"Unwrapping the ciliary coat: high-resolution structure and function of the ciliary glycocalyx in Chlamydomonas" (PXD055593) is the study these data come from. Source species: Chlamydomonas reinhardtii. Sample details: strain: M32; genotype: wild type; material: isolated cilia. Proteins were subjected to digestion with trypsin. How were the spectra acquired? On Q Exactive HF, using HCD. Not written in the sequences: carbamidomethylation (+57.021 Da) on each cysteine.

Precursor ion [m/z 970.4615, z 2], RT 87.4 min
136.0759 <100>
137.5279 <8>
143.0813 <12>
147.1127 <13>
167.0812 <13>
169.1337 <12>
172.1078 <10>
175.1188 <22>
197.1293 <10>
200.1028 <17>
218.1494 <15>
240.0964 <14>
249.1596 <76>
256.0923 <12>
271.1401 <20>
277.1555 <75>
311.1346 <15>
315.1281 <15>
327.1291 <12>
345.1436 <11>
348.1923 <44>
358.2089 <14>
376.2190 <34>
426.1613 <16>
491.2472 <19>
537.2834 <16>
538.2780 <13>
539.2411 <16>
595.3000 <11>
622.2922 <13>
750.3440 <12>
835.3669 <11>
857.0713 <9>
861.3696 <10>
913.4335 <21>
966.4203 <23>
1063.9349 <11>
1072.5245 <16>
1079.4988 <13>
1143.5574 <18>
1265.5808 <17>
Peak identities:
147.1127 → y1 +K
218.1494 → y2 +A
376.2190 → y4 +GT
491.2472 → y5 +D
622.2922 → y6 +M
750.3440 → y7 +Q
966.4203 → y9 +SE
1079.4988 → y10 +L
1265.5808 → y12 +AD
277.1555 → b2 +YL
348.1923 → b3 +A
358.2089 → y4-H2O
861.3696 → y8-H2O
249.1596 → a2
143.0813 → internal AA
172.1078 → internal AQ-CO
200.1028 → internal AQ
271.1401 → internal AAQ
315.1281 → internal QAD
327.1291 → internal SEQ-H2O
345.1436 → internal SEQ
136.0759 → Y immonium
ID: YLAAQQADLSEQMDGTAK (confidence 0.99)
Modified residues: none; Theoretical neutral mass: 1938.8993 Da; Error: +4.7 ppm; Cleavages seen: 11 of 17; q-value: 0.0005; Order taken from the database: Y1-L2, A4-Q6, A7-D8, S10-E11, G15-T16